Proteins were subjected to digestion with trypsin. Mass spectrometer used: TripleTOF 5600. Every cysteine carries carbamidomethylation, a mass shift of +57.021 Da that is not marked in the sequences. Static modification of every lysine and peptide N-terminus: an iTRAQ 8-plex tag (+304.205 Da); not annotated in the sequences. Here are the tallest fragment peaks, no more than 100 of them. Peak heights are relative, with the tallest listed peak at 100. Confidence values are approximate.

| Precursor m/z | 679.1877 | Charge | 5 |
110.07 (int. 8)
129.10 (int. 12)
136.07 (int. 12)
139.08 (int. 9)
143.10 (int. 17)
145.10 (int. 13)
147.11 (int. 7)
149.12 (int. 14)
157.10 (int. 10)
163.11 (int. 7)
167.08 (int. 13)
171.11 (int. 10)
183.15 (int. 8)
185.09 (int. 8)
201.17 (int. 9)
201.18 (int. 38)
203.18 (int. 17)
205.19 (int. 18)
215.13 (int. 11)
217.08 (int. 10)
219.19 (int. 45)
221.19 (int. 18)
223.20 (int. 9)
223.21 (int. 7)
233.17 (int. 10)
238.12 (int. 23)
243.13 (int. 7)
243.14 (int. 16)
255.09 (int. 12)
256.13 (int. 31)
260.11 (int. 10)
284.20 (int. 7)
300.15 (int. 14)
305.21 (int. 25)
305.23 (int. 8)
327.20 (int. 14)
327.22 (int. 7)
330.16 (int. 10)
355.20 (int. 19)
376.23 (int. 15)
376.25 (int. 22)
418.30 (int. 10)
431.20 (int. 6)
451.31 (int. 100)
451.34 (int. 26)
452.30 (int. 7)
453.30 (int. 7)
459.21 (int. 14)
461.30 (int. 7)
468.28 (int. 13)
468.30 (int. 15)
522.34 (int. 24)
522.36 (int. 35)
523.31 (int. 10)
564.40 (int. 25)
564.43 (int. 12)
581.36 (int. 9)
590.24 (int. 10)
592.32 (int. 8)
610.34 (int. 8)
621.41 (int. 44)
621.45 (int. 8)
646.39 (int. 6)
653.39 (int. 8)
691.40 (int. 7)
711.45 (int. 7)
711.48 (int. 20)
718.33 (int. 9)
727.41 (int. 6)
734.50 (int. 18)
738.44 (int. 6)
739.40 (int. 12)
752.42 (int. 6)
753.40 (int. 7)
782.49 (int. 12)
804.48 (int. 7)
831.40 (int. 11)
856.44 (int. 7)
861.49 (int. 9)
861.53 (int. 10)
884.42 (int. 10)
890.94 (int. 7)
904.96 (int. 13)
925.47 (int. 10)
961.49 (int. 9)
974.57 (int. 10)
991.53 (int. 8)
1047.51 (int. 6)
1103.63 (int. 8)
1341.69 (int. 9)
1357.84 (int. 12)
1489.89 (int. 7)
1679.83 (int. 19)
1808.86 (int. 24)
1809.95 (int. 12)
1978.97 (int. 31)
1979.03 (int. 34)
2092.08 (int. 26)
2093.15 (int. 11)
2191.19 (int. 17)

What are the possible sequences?
AFSEADMERPLQELGLVPSAVLIVAK (secure)

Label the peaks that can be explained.
* 284.20 = internal-LGL
* 305.21 = intact tag
* 355.20 = internal-VPSA
* 376.25 = b1
* 451.31 = y1
* 522.36 = y2
* 523.31 = b2
* 610.34 = b3
* 734.50 = y4
* 739.40 = b4
* 861.49 = y21³⁺
* 904.96 = b13²⁺
* 925.47 = b6
* 961.49 = b14²⁺
* 1679.83 = b12
* 1808.86 = b13
* 1978.97 = b15
* 2092.08 = b16

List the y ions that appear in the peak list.
y1, y2, y4 and y21.

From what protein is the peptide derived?
UBX domain protein 1 (UBXN1, A0ABI8ARQ3), residues 267 to 292.

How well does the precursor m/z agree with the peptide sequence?
Theoretical m/z = 679.1882, thus error = -0.7 ppm.